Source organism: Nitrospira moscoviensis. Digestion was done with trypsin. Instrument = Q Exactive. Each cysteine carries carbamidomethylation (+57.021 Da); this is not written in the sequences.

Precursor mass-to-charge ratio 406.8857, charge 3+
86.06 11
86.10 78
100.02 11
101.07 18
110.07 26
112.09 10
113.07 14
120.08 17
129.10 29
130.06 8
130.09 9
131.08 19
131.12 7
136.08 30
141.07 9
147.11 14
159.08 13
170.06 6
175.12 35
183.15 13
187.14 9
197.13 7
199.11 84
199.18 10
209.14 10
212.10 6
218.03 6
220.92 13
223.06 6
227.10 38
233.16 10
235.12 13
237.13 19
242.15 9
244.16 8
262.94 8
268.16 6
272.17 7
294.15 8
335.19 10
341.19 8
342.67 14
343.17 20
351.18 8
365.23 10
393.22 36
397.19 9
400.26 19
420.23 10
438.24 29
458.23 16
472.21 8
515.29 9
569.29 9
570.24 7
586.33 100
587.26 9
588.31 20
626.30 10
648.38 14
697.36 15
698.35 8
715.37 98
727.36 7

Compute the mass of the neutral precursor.
In daltons, 1217.635, from (m/z − 1.00728) × 3.

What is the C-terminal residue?
The residue is lysine (K).

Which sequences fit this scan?
- HVGVVTGYASTK: 0.99

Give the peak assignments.
y1 (147.11), y3 (335.19), y5 (569.29), y6 (626.30), y7 (727.36), b2 (237.13), b3 (294.15), b4 (393.22), y1-H2O (129.10), y1-NH3 (130.09), a2 (209.14), a4 (365.23), Imm-H (110.07), Imm-Y (136.08)

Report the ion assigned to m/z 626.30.
The ion y6 accounts for m/z 626.30: the last 6 residues (GYASTK), charge 1+.

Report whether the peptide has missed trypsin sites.
None.

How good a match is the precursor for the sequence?
That is an error of -4.2 ppm, since the calculated m/z is 406.8874.